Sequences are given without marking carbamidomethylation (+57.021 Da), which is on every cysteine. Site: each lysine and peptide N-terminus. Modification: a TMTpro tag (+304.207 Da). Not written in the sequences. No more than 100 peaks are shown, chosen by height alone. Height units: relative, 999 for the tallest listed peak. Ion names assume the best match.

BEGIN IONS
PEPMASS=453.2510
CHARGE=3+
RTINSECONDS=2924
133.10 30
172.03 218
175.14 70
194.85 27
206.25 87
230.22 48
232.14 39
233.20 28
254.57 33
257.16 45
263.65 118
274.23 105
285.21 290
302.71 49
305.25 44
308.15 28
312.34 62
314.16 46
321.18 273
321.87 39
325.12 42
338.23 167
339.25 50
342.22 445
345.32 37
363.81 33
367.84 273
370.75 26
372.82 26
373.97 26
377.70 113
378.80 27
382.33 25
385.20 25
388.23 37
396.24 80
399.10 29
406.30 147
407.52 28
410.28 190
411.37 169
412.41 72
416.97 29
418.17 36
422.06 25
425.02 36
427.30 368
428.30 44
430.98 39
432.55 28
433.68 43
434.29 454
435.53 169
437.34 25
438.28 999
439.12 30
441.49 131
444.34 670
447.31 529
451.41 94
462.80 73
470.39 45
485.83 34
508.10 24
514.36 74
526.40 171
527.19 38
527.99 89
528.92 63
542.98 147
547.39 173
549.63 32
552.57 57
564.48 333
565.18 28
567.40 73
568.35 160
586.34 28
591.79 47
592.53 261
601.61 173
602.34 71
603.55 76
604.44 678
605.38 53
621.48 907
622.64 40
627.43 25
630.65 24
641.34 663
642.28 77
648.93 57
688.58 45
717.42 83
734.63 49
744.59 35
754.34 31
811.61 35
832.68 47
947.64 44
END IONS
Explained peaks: 175.14: y1 | 206.25: y3 2+ | 263.65: y4 2+ | 274.23: y2 | 321.18: y5 2+ | 377.70: y6 2+ | 406.30: a1 or y7 2+ | 434.29: b1 | 447.31: p-H2O 3+ | 462.80: y8 2+ | 526.40: y4 | 542.98: b7 2+ | 547.39: b2 | 592.53: b8 2+ | 604.44: b3 | 605.38: b3 iso1 | 641.34: y5 | 642.28: y5 iso1 | 717.42: b4 | 947.64: b6
ID: ELGIDDHVR
P(correct): 0.99
Modifications: only the fixed ones
Calculated monoisotopic mass: 1356.7322 Da
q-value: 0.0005
Species: Streptomyces venezuelae
Precursor neutral mass: 1356.731 Da
Residues the ladder does not order: none

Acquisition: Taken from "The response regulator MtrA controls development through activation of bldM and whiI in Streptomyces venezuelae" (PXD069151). The sample material stems from Streptomyces venezuelae. Mycelium from 5-day agar colonies lysed (SDS, French press, boiling), methanol/chloroform precipitated, trypsin digested, TMT16plex (12 channels) labelled, pooled, high-pH reversed-phase fractionated, analysed on Orbitrap Eclipse with RTS. Proteins were cut into peptides with trypsin. Instrument and fragmentation method: Orbitrap Eclipse, CID. Fragment masses are of low resolution, good to about 0.5 m/z.